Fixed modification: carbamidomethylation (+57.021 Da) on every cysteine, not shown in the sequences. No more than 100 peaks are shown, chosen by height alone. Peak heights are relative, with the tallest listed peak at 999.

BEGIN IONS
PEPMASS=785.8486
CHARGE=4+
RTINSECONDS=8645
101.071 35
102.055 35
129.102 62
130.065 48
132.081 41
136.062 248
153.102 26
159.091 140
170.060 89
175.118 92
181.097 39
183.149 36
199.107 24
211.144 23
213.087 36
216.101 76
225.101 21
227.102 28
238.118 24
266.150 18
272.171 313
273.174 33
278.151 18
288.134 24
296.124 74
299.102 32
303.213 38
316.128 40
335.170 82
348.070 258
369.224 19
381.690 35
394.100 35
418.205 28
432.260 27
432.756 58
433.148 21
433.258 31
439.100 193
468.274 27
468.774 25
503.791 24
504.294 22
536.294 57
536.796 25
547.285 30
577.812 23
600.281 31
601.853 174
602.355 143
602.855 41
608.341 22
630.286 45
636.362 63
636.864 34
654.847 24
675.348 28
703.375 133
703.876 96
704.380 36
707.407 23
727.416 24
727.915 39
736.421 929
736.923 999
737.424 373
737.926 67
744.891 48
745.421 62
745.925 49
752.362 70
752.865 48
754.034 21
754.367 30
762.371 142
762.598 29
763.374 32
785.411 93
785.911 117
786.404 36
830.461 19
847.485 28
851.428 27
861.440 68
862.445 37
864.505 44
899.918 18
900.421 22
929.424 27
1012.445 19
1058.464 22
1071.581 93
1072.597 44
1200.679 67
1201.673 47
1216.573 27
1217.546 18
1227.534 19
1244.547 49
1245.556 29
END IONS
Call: WEETRTPESQPDT(+79.97)PPGT(+79.97)PLVSQDEKR, confident
Formula: C127H200N36O53P2
Monoisotopic mass: 3139.3537 Da
Precursor error: +3.7 ppm
Intensity explained: 22%
Species: Homo sapiens
Neutral mass: 3139.365 Da
Stretches of unproven order: W1-E2, E3-Q10, P11-T13, P14-G16, P18-L19
Annotation: 762.371: y6, 159.091: imm W, 703.375: y13-H3PO4^2, 703.876: y13-H3PO4^2 isotope, 1071.581: y9, 175.118: y1, 752.362: y13^2, 861.440: y7, 536.294: y9^2, 1244.547: b10, 752.865: y13^2 isotope, 316.128: b2, 303.213: y2, 862.445: y7 isotope, 704.380: y13-H3PO4^2 2nd isotope, 381.690: y6^2, 101.071: imm Q, 102.055: imm E, 394.100: PDT(+79.97) internal, 763.374: y6 isotope, 547.285: y4, 1245.556: b10 isotope, 418.205: y10^3, 675.348: y5, 432.260: y3, 536.796: y9^2 isotope, 288.134: a2, 654.847: y12-H3PO4^2, 577.812: y10-H3PO4^2, 900.421: y16-H3PO4^2 isotope, 433.148: T(+79.97)PPG internal, 1012.445: b8-NH3, 1227.534: b10-NH3, 899.918: y16-H3PO4^2

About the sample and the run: Sample source (organism): Homo sapiens. Sample conditions: health: multiple myeloma; strain: AMO-1; extract: phosphopeptide enrichment (Fe3+-IMAC). The peptides result from digestion with trypsin. Spectra were recorded on Q Exactive Plus using HCD fragmentation.